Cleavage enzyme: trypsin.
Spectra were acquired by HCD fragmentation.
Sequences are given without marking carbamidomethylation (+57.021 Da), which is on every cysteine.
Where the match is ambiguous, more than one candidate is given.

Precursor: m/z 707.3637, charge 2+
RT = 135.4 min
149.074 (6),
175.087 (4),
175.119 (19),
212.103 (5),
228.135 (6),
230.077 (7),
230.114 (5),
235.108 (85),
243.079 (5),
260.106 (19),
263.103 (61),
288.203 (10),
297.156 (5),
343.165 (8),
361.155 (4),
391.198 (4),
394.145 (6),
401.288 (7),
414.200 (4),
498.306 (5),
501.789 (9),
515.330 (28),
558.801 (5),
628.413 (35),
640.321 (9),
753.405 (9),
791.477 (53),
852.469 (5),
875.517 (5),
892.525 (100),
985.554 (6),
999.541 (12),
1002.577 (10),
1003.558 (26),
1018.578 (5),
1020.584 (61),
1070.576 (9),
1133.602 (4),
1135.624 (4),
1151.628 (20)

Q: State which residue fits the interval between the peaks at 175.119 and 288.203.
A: The interval measures 113.084 and matches leucine or isoleucine (L/I), residue mass 113.084.

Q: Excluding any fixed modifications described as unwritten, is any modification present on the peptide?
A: No, none to report.

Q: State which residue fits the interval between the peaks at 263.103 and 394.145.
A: The gap is 131.042, which matches methionine (M), residue mass 131.040.

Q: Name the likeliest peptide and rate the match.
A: DFMQTYINILR (0.99)

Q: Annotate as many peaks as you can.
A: y7 = 892.525, a2 = 235.108, b2 = 263.103, y8 = 1020.584, y6 = 791.477, y5 = 628.413, y4 = 515.330, y8-17 = 1003.558, y9 = 1151.628, internal-MQ = 260.106, y1 = 175.119, y8-18 = 1002.577, y2 = 288.203, y8-18^2 = 501.789, y3 = 401.288, b3 = 394.145, internal-IN = 228.135, internal-QT = 230.114, y4-17 = 498.306, internal-QT-18 = 212.103, internal-MQT = 361.155, internal-YIN = 391.198

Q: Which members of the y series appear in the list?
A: y1, y2, y3, y4, y5, y6, y7, y8 and y9.

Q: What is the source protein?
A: YusX protein (yusX, Q6MHE7, Bdellovibrio bacteriovorus), residues 553 to 563.